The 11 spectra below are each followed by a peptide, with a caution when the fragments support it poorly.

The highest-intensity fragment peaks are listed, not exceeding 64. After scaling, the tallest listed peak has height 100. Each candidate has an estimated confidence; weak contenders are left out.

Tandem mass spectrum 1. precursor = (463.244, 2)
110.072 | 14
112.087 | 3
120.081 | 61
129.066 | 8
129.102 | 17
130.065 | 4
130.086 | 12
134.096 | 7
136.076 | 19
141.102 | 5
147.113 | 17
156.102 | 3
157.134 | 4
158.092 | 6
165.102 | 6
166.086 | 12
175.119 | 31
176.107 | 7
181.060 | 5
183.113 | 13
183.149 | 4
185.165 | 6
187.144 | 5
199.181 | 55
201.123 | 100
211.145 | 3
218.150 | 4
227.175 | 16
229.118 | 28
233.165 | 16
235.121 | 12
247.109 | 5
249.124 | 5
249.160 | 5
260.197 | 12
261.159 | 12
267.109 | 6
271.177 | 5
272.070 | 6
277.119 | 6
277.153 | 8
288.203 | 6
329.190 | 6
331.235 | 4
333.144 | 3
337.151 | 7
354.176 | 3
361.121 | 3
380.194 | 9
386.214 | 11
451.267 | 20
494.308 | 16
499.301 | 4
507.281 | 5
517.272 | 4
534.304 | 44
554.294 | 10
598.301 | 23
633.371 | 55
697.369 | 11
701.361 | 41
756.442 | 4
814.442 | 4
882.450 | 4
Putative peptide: DLVM[+15.9949]YLR, 85%
Labelled peaks:
ion	m/z
imm. R-NH3	112.09
imm. Y	136.08
y1-NH3	158.09
y1	175.12
a2	201.12
b2	229.12
y2-NH3	271.18
y2	288.20
y3	451.27
y4-CH4SO	534.30
y4	598.30
y5-CH4SO	633.37
y5	697.37

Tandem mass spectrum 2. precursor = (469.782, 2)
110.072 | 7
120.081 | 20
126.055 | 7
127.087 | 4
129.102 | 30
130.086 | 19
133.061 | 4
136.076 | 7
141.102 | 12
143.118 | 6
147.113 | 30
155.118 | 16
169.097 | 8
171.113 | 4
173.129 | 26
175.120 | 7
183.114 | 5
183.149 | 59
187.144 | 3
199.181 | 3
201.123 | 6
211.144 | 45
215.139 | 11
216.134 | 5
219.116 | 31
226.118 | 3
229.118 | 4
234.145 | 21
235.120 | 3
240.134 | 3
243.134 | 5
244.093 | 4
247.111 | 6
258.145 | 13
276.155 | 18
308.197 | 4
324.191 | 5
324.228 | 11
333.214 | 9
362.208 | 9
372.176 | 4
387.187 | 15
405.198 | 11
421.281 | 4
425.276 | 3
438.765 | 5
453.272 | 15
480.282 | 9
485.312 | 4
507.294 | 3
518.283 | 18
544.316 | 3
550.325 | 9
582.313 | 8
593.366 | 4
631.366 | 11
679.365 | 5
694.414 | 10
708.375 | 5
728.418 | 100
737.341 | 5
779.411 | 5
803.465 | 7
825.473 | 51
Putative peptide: LPPLIEEK, 98%
Labelled peaks:
ion	m/z
y1-H2O	129.10
y1-NH3	130.09
y1	147.11
a2	183.15
b2	211.14
internal IE-CO	215.14
internal IE	243.13
y2-H2O	258.15
y2	276.16
b3	308.20
internal PLI	324.23
internal IEE	372.18
y3-H2O	387.19
y3	405.20
b4	421.28
internal PLIE	453.27
y4	518.28
internal PPLIE	550.33
internal PLIEE	582.31
y5	631.37
internal PPLIEE	679.37
y6	728.42
y7	825.47

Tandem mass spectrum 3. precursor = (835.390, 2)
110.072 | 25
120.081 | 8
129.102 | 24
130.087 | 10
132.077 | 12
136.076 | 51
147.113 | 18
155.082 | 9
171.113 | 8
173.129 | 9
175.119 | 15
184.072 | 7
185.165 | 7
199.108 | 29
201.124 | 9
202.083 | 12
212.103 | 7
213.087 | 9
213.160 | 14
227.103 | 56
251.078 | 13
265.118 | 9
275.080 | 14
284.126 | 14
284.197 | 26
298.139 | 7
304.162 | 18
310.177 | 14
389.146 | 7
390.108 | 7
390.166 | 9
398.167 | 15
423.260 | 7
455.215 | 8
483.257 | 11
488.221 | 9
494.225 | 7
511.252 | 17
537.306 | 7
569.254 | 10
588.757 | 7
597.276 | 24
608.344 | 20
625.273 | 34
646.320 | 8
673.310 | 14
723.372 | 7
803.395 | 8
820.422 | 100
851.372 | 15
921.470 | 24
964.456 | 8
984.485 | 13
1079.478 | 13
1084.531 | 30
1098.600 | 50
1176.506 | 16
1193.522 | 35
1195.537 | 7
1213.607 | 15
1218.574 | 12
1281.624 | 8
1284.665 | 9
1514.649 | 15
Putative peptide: no confident match

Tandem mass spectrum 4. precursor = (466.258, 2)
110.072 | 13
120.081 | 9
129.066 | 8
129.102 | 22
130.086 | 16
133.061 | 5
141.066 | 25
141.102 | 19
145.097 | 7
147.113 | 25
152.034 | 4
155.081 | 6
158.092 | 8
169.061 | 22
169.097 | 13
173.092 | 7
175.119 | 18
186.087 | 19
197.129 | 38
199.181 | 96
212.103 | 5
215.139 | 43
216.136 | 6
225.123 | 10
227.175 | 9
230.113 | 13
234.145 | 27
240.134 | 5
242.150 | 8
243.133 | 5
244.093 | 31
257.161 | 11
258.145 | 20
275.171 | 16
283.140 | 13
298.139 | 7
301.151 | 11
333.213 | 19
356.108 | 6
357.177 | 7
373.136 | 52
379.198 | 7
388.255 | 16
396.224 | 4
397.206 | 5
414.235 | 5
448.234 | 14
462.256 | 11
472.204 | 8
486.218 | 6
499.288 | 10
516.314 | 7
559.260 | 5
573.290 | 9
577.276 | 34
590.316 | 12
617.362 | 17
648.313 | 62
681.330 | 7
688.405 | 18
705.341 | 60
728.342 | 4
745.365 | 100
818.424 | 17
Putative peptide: LIDQEVSK, 99%
Labelled peaks:
ion	m/z
y1-H2O	129.10
y1-NH3	130.09
y1	147.11
a2	199.18
y2-H2O	216.14
b2	227.18
y2	234.15
y3	333.21
internal IDQ	357.18
internal DQE	373.14
y4	462.26
internal DQEV	472.20
internal IDQE	486.22
y5-NH3	573.29
y5	590.32
y6	705.34
y7	818.42

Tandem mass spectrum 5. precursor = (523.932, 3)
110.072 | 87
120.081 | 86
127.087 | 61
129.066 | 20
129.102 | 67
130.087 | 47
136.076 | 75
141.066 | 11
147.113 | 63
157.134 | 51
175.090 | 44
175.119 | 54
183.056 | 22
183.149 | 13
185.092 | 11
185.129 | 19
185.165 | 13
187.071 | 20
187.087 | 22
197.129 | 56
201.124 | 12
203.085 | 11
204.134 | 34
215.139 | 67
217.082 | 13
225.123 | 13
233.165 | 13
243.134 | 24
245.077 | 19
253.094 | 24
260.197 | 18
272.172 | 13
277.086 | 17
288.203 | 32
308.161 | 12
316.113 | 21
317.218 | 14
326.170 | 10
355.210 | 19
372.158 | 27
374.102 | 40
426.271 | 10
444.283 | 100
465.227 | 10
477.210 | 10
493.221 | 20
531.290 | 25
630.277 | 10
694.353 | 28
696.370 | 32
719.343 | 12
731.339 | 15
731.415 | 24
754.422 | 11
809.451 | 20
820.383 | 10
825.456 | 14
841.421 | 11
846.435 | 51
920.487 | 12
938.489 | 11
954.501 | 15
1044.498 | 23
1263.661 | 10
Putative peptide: ELM[+15.9949]EIELHDPSLK, 99%
Labelled peaks:
ion	m/z
imm. H	110.07
y1-H2O	129.10
y1-NH3	130.09
y1	147.11
a2	215.14
b2-H2O	225.12
b2	243.13
y2	260.20
b3-CH4SO	326.17
b3-H2O	372.16
y4-H2O	426.27
y4	444.28
y6	696.37
y7	809.45
y8-H2O	920.49
y8	938.49
y11-CH4SO	1263.66

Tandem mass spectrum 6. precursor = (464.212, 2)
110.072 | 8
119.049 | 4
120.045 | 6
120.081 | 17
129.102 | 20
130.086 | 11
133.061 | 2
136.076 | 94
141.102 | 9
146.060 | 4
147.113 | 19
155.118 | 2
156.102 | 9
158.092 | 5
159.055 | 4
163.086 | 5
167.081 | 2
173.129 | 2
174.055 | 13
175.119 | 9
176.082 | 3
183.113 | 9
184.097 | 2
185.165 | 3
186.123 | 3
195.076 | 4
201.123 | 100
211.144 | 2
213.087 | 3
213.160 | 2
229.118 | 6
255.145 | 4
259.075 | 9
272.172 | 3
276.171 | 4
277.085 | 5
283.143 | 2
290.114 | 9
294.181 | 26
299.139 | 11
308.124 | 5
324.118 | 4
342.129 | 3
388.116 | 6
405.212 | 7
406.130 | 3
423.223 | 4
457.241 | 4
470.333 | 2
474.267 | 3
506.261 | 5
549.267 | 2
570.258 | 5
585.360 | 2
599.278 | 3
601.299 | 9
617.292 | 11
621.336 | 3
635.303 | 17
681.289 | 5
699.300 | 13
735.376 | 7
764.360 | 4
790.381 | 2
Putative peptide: DIEM[+15.9949]EFK, 90%
Labelled peaks:
ion	m/z
imm. F	120.08
y1-H2O	129.10
y1-NH3	130.09
y1	147.11
a2	201.12
b2	229.12
y2-H2O	276.17
y2	294.18
internal EM[+15.9949]E-H2O	388.12
y3-H2O	405.21
internal EM[+15.9949]E	406.13
y3	423.22
y4-CH4SO	506.26
y4	570.26
y5-CH4SO	635.30
y5-H2O	681.29
y5	699.30

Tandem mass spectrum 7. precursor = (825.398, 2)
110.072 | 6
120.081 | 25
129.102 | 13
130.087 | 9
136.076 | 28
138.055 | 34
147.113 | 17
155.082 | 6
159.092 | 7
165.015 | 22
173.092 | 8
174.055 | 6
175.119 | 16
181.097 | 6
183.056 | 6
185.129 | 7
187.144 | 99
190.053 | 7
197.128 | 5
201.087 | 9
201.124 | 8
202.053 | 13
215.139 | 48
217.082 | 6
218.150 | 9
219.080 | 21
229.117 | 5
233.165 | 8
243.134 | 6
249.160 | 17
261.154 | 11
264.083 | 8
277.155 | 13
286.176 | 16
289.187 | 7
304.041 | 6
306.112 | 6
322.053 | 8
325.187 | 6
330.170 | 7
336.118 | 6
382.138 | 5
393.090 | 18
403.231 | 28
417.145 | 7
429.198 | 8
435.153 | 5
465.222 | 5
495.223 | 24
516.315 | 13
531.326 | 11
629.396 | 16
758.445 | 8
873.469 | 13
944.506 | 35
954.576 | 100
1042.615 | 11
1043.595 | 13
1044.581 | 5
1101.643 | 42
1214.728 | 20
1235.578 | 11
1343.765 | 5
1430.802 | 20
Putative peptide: unidentified

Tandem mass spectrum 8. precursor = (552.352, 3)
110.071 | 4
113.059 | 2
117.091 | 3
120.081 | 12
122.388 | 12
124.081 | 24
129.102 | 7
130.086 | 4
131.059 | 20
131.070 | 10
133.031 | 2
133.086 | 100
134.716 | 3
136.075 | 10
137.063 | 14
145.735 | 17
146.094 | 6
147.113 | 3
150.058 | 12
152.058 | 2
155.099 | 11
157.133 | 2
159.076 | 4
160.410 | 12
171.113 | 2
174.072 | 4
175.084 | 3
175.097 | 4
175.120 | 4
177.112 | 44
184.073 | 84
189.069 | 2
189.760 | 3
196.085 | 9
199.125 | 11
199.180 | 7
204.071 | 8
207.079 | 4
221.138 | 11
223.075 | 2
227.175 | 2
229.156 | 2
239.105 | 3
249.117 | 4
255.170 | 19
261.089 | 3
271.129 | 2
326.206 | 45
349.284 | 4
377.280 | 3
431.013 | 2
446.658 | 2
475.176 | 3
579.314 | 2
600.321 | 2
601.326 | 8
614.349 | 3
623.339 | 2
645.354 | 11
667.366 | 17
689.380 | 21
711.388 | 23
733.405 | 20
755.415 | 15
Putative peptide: no peptide assigned

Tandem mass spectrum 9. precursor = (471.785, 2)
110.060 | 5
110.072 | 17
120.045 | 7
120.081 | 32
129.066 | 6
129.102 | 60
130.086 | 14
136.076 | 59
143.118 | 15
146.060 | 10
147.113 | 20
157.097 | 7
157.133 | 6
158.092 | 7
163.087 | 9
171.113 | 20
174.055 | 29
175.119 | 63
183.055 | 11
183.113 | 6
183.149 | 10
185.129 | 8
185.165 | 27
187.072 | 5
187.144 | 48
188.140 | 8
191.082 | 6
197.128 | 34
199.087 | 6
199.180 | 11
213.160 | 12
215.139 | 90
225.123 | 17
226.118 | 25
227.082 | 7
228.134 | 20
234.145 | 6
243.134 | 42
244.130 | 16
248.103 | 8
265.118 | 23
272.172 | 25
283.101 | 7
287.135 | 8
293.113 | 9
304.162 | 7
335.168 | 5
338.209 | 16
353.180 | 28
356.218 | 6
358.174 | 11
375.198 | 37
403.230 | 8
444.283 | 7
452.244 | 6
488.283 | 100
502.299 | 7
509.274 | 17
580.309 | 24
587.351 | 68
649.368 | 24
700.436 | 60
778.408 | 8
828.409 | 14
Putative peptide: ELLVLAER, 95%
Labelled peaks:
ion	m/z
y1-NH3	158.09
y1	175.12
a2	215.14
b2-H2O	225.12
b2	243.13
y2-NH3	287.14
y2	304.16
b3-H2O	338.21
b3	356.22
y3-NH3	358.17
y3	375.20
y4	488.28
y5	587.35
y6	700.44

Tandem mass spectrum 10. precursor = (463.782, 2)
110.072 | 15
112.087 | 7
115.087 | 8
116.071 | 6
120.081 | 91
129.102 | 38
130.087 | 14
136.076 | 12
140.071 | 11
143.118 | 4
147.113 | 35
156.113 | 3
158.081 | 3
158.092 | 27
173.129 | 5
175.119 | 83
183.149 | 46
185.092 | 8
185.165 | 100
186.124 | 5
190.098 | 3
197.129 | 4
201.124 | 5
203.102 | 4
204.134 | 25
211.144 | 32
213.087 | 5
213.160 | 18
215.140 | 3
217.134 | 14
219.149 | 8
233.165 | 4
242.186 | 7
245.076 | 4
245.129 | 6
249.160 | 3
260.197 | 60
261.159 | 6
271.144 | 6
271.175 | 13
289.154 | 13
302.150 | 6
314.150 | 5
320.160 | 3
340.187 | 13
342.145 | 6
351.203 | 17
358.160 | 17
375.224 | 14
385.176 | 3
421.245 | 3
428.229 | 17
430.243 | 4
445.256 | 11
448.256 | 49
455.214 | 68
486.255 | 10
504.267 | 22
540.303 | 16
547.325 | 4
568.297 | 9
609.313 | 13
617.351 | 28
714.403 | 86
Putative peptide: LVPLEDLK, 95%
Labelled peaks:
ion	m/z
y1-H2O	129.10
y1-NH3	130.09
y1	147.11
a2	185.17
b2	213.16
y2-H2O	242.19
y2	260.20
internal PLE	340.19
internal LED	358.16
y3	375.22
internal PLED	455.21
y4-H2O	486.26
y4	504.27
internal PLEDL	568.30
y5	617.35
y6	714.40

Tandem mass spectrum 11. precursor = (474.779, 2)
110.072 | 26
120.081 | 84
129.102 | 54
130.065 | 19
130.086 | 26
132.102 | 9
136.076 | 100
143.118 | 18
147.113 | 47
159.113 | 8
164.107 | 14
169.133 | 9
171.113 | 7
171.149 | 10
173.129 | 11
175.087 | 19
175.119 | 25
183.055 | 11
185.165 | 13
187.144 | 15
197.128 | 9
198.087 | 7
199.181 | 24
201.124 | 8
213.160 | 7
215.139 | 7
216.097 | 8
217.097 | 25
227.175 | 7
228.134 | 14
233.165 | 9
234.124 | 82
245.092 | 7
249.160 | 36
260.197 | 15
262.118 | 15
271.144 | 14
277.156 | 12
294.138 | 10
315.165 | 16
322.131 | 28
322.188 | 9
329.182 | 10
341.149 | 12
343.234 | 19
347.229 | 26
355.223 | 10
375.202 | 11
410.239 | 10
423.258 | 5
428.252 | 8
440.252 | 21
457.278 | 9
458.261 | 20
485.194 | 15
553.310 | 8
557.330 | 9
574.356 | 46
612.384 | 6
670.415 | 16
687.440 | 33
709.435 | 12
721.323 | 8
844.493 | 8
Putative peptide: NFLVQSLK, 75%
Labelled peaks:
ion	m/z
imm. F	120.08
y1-H2O	129.10
y1-NH3	130.09
y1	147.11
a2	234.12
b2-NH3	245.09
y2	260.20
b2	262.12
internal VQS	315.17
internal QSL	329.18
y3	347.23
b3	375.20
internal LVQS	428.25
y4-H2O	457.28
y4-NH3	458.26
y5-NH3	557.33
y5	574.36
y6-NH3	670.42
y6	687.44

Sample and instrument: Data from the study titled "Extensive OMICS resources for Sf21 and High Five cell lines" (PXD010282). Organisms in this study: Spodoptera frugiperda and Trichoplusia ni. Protein cleavage by trypsin. Fragments with a clear isotope pattern were recalculated as singly charged ions.